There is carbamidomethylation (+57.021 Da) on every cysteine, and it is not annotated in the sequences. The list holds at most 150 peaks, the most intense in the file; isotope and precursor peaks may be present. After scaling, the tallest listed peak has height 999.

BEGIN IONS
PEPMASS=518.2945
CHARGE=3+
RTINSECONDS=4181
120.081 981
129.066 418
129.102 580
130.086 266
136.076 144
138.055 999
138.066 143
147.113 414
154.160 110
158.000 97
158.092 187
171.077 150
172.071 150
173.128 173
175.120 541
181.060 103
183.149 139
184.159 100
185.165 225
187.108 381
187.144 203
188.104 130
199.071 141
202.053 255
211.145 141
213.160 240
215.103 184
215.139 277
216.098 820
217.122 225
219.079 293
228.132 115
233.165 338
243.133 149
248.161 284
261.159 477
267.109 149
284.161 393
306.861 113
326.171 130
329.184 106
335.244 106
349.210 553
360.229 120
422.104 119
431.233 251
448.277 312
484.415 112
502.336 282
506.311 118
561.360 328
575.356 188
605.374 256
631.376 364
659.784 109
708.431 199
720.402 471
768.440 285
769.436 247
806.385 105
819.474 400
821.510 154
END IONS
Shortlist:
- KDVIESIHETLIR | high
PTMs: none
Chemical formula: C68H117N19O22
Monoisotopic mass: 1551.8621 Da
Intensity explained: 15%
Backbone bonds with an ion: 4 of 12
Protein's organism: Proteus mirabilis
Measured neutral mass: 1551.862 Da
Stretches of unproven order: K1-I7, T10-I12
Interpreted peaks:
| m/z | ion |
|---|---|
| 158.092 | y1-NH3 |
| 175.120 | y1 |
| 284.161 | b5-H2O++ |
| 326.171 | b3-NH3 |
| 502.336 | y4 |
| 631.376 | y5 |
| 768.440 | y6 |
| 769.436 | y6 iso1 |
Looks chimeric with: TNLFIVTTK (2+), giving y1 147.113, b2 216.098, y2 248.161, b3 329.184, y3 349.210, y4 448.277, y5 561.360, y6 708.431, y7 821.510

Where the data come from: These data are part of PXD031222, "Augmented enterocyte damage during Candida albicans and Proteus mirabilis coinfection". The study's record names Candida albicans and Proteus mirabilis HI4320. Sample details: strain: HI4320; medium: KBM cell culture medium; treatment: none (unconditioned medium); time: 5 h. The peptides result from digestion with trypsin. Measured on Q Exactive HF.